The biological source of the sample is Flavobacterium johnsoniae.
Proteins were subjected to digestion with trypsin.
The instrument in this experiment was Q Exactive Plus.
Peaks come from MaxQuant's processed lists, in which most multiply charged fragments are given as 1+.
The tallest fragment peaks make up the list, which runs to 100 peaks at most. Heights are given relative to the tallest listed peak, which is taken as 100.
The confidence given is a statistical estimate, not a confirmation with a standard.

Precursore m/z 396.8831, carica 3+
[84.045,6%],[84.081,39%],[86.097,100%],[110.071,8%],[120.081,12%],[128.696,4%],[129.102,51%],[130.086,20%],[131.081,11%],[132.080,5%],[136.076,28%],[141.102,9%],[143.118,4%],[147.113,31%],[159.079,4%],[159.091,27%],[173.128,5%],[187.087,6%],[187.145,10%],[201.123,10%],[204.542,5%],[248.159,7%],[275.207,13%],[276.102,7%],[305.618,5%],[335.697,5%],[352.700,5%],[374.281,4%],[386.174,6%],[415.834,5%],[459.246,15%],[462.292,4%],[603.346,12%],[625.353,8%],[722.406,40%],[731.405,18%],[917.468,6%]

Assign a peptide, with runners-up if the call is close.
LSAWQNDVKK - 99%

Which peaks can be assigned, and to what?
84.045: imm. Q-NH3, 84.081: imm. K-NH3, 86.097: imm. L/I, 129.102: y1-H2O, 130.086: y1-NH3, 147.113: y1, 159.091: imm. W, 173.128: a2, 201.123: b2, 275.207: y2, 374.281: y3, 459.246: y7(2+), 603.346: y5, 731.405: y6

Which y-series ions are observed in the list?
y1, y2, y3, y5, y6 and y7.

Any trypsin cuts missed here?
The sequence shows 1: after K9.